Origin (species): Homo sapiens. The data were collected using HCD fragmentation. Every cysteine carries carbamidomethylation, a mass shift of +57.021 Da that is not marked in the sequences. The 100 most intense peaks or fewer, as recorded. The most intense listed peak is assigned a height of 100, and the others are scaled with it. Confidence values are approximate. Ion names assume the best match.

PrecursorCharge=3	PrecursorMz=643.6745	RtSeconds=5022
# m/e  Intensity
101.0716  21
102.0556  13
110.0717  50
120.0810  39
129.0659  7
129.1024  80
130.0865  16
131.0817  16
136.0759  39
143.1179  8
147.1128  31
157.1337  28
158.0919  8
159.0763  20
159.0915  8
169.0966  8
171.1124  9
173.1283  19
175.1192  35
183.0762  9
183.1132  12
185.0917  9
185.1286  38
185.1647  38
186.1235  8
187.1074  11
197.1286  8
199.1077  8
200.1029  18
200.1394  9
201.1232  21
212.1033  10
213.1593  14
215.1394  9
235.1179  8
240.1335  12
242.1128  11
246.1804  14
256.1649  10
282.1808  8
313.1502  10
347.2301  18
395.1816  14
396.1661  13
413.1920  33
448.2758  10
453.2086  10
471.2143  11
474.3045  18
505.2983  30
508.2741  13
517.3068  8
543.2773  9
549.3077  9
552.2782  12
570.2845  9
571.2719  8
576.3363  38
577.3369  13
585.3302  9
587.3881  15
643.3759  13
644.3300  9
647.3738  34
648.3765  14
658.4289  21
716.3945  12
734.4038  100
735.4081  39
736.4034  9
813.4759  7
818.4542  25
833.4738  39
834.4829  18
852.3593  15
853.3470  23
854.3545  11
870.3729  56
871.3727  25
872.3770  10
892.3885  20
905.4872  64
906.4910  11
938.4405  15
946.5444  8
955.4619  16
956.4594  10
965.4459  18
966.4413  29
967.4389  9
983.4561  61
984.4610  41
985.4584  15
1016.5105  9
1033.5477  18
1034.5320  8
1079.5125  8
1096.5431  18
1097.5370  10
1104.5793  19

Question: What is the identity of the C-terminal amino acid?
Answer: Lysine, K.

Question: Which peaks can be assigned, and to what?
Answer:
- 101.07: a1
- 110.07: H immonium
- 120.08: F immonium
- 129.07: int(AG)
- 129.10: y1-H2O
- 130.09: y1-NH3
- 131.08: int(SA-CO)
- 143.12: int(GI-CO)
- 147.11: y1
- 159.08: int(SA)
- 169.10: int(VS-H2O)
- 171.11: int(GI)
- 173.13: int(TV-CO)
- 183.11: int(TV-H2O)
- 185.16: int(LV-CO)
- 187.11: int(VS)
- 199.11: int(PT)
- 200.10: int(AAG)
- 201.12: int(TV)
- 213.16: int(LV)
- 235.12: int(HP)
- 246.18: y2
- 347.23: y3
- 395.18: b3-H2O
- 396.17: b3-NH3
- 413.19: b3
- 448.28: y4
- 505.30: y5
- 571.27: int(PTSDGI)
- 576.34: y6
- 577.34: y6 isotope
- 647.37: y7
- 648.38: y7 isotope
- 716.39: y8-H2O
- 734.40: y8
- 735.41: y8 isotope
- 833.47: y9
- 834.48: y9 isotope
- 852.36: b8-H2O
- 853.35: b8-NH3
- 854.35: b8-NH3 isotope
- 870.37: b8
- 871.37: b8 isotope
- 872.38: b8 2nd isotope
- 955.46: a9
- 956.46: a9 isotope
- 965.45: b9-H2O
- 966.44: b9-NH3
- 967.44: b9-NH3 isotope
- 983.46: b9
- 984.46: b9 isotope
- 985.46: b9 2nd isotope
- 1079.51: b10-NH3
- 1096.54: b10
- 1097.54: b10 isotope

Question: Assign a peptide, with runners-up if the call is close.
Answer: QFHPTSDGILVSAAGTTVK - 99%

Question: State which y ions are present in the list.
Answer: y1, y2, y3, y4, y5, y6, y7, y8 and y9.

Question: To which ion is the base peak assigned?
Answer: Peak m/z 734.4038 -> y8: the last 8 residues (SAAGTTVK), charge 1+.

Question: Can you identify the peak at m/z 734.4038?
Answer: m/z 734.4038 is assigned as y8, that is, the last 8 residues (SAAGTTVK), charge 1+.

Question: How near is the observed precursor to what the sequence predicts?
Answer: The deviation from the calculated m/z of 643.6741 is +0.7 ppm.